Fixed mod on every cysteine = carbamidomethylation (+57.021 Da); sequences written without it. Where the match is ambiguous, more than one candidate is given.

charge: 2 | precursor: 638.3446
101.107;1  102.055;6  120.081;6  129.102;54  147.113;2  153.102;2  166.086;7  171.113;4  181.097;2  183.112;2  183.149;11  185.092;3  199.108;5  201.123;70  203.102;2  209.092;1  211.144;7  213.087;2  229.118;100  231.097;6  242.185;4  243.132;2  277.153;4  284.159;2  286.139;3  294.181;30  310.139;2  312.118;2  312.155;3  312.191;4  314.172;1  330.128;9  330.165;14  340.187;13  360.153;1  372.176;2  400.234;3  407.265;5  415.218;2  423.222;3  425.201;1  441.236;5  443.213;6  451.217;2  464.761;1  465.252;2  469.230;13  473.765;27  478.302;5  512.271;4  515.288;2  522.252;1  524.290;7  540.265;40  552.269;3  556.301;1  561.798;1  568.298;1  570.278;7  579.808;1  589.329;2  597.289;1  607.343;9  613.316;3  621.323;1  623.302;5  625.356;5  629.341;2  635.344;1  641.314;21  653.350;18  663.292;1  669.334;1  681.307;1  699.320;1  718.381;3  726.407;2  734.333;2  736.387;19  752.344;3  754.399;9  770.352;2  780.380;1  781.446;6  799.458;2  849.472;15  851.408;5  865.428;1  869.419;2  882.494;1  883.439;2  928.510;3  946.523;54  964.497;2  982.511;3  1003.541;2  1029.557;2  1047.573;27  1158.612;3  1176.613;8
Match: VETPLEEAIKF, 0.99
PTMs: none | Calculated monoisotopic mass: 1274.6758 Da | Precursor error: -0.9 ppm | Protein match: N-alpha-acetyltransferase 15, NatA auxiliary subunit (NAA15, Q9BXJ9) | Organism: Homo sapiens | Peptide ends: one end was not made by the enzyme | Residues the ladder does not order: none
What each peak is: 101.107 (immonium K), 102.055 (immonium E), 120.081 (immonium F), 166.086 (y(1)), 171.113 (int. TP-CO), 181.097 (int. TP-H2O), 183.149 (int. PL-CO), 199.108 (int. TP), 201.123 (a(2)), 203.102 (int. ET-CO), 211.144 (int. PL), 213.087 (int. ET-H2O), 229.118 (b(2)), 231.097 (int. ET), 242.185 (int. IK), 243.132 (int. LE), 277.153 (y(2)-NH3), 294.181 (y(2)), 312.118 (int. EEA-H2O), 312.155 (b(3)-H2O), 312.191 (int. TPL), 314.172 (int. EAI), 330.128 (int. EEA), 330.165 (b(3)), 340.187 (int. PLE), 372.176 (int. LEE), 407.265 (y(3)), 441.236 (int. ETPL), 443.213 (int. LEEA), 464.761 (y(8)-H2O^2), 465.252 (y(8)-NH3^2), 469.230 (int. PLEE), 473.765 (y(8)^2), 478.302 (y(4)), 515.288 (y(9)-H2O^2), 524.290 (y(9)^2), 540.265 (int. PLEEA), 579.808 (y(10)-H2O^2), 589.329 (y(5)-H2O), 607.343 (y(5)), 629.341 (p-H2O^2), 653.350 (int. PLEEAI), 718.381 (y(6)-H2O), 736.387 (y(6)), 780.380 (b(7)-H2O), 849.472 (y(7)), 851.408 (b(8)-H2O), 869.419 (b(8)), 928.510 (y(8)-H2O), 946.523 (y(8)), 964.497 (b(9)-H2O), 982.511 (b(9)), 1029.557 (y(9)-H2O), 1047.573 (y(9)), 1158.612 (y(10)-H2O), 1176.613 (y(10))

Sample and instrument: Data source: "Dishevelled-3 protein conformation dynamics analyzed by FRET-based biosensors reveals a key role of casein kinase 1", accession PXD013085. The biological material was derived from Homo sapiens. FLAG-DVL3 immunoprecipitation from HEK293, SDS-PAGE band excision, trypsin then chymotrypsin digestion; 1/10 analysed directly, rest TiO2 phosphopeptide-enriched; nanoLC C18 65 min gradient, Orbitrap Elite or Fusion Lumos, DDA HCD. The proteins underwent trypsin digestion. Fragmentation was done with HCD.